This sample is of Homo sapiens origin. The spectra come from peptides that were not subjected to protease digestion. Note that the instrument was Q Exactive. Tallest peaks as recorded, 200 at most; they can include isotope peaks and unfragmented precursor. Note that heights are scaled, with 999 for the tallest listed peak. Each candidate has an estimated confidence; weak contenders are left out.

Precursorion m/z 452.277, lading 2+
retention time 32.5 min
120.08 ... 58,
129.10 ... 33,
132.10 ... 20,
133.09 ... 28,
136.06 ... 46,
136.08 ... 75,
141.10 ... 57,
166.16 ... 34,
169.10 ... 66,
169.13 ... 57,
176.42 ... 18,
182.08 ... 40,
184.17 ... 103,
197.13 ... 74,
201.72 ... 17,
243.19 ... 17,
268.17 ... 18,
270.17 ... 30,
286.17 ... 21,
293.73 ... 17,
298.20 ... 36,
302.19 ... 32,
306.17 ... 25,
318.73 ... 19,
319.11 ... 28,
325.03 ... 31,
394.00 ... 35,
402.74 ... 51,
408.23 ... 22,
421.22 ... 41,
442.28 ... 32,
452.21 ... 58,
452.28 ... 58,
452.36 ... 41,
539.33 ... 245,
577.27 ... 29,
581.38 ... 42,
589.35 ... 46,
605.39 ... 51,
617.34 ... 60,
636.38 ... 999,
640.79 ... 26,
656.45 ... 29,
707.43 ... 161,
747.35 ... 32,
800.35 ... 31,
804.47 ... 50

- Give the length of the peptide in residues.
  It has 9 residues.

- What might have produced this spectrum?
  VPPAPRGPL
Confidence: 0.90
Runners-up: VPAPPRGPL, 0.05
Two adjacent residues could be the other way round.

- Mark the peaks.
  y5: 539.33
y7: 707.43
b2: 197.13
a2: 169.13
y8^2+: 402.74
y8: 804.47
y4: 442.28
y5^2+: 270.17
PRGP internal: 408.23
y3: 286.17
y1: 132.10
y3-18: 268.17

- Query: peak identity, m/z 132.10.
  The signal at m/z 132.10 is annotated y1: the last residue (L), charge 1+.

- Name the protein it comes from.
  Reticulon-4 (RTN4, Q9NQC3), residues 86 to 94.

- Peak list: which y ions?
  y1, y3, y4, y5, y7 and y8.